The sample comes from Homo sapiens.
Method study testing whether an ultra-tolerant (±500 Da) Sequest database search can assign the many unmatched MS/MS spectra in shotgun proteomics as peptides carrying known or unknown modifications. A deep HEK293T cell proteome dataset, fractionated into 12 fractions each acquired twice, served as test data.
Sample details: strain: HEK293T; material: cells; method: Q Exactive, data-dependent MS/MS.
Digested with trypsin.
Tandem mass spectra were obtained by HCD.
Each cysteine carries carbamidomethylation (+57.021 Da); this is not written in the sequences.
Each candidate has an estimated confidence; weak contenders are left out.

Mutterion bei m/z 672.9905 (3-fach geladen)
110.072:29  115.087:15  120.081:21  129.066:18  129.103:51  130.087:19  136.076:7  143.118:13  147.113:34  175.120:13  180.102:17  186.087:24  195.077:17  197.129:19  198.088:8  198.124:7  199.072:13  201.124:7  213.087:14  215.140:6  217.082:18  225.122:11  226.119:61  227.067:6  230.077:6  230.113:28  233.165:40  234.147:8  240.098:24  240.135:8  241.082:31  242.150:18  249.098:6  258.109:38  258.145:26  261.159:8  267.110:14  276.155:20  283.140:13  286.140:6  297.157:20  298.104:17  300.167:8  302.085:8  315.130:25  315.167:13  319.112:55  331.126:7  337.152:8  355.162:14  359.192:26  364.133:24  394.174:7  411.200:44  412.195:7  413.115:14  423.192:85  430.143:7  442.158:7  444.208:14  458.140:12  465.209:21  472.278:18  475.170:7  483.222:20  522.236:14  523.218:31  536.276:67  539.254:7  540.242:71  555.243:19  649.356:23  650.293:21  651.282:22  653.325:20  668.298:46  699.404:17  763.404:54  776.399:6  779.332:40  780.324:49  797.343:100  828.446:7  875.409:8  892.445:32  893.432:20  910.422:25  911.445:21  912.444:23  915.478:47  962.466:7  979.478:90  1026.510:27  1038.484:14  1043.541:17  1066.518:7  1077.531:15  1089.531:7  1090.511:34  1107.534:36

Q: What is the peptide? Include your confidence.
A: QEPQGQEIQSENLIM[Oxidation]EK
Reliability: 0.99

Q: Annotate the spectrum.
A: 129.103 y1-H2O, 130.087 y1-NH3, 147.113 y1, 186.087 int(QG), 198.124 int(PQ-CO), 199.072 int(SE-H2O), 217.082 int(SE), 226.119 int(PQ), 230.113 a2, 240.098 b2-H2O, 241.082 b2-NH3, 242.150 int(IQ), 258.109 b2, 258.145 y2-H2O, 276.155 y2, 283.140 int(PQG), 315.130 int(GQE), 331.126 int(SEN), 337.152 b3-H2O, 355.162 b3, 359.192 y3-CH4SO, 411.200 int(PQGQ), 423.192 y3, 444.208 int(SENL), 465.209 b4-H2O, 472.278 y4-CH4SO, 483.222 b4, 522.236 b5-H2O, 523.218 b5-NH3, 536.276 y4, 540.242 b5, 649.356 y5, 650.293 b6-H2O, 653.325 int(PQGQEI), 668.298 b6, 699.404 y6-CH4SO, 763.404 y6, 779.332 b7-H2O, 780.324 b7-NH3, 797.343 b7, 828.446 y7-CH4SO, 892.445 y7, 910.422 b8, 915.478 y8-CH4SO, 979.478 y8, 1038.484 b9, 1043.541 y9-CH4SO, 1089.531 y9-H2O, 1090.511 y9-NH3, 1107.534 y9

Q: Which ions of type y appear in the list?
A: y1, y2, y3, y4, y5, y6, y7, y8 and y9.

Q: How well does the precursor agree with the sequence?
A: We calculate m/z 672.9896, so the error is +1.3 ppm.

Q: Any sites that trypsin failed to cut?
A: No, none.

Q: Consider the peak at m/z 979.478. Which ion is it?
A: The annotation at m/z 979.478 is y8, which stands for the last 8 residues (SENLIMEK), charge 1+.